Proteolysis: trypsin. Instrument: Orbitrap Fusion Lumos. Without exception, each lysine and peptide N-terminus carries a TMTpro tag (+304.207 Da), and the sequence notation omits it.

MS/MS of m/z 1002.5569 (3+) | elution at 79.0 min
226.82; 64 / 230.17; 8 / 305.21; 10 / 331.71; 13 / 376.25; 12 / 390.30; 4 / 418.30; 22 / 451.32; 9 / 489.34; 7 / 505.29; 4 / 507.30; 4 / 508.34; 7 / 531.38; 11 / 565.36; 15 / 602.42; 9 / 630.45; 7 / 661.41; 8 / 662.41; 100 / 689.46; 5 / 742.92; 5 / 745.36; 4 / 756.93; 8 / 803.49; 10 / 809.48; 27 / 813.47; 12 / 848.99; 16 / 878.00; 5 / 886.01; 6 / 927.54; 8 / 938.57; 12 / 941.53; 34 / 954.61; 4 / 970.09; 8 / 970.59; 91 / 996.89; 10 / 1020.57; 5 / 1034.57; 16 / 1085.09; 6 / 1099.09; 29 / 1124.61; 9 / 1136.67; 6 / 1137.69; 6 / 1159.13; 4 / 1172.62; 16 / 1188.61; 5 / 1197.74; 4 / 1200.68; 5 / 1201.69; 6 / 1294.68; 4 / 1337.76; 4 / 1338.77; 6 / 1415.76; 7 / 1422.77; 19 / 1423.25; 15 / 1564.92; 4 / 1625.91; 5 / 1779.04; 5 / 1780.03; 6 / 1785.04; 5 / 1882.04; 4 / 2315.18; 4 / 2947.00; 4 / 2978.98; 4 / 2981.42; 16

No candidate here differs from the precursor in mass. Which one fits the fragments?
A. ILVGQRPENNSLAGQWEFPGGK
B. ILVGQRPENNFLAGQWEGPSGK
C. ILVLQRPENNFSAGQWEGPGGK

Candidate A.

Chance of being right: 99%
Matched peaks: 305.21 -> cleaved tag | 331.71 -> y4++ | 390.30 -> a1 | 418.30 -> b1 | 451.32 -> y1 | 508.34 -> y2 | 531.38 -> b2 | 565.36 -> y3 | 630.45 -> b3 | 662.41 -> y4 | 756.93 -> b11++ | 809.48 -> y5 | 813.47 -> b12++ | 848.99 -> b13++ | 941.53 -> b15++ | 954.61 -> b6-NH3 | 996.89 -> precursor-NH3+++ | 1034.57 -> b16++ | 1099.09 -> b17++ | 1124.61 -> y7 | 1172.62 -> b18++ | 1188.61 -> y19++ | 1294.68 -> y21++ | 1625.91 -> b12 | 1882.04 -> b15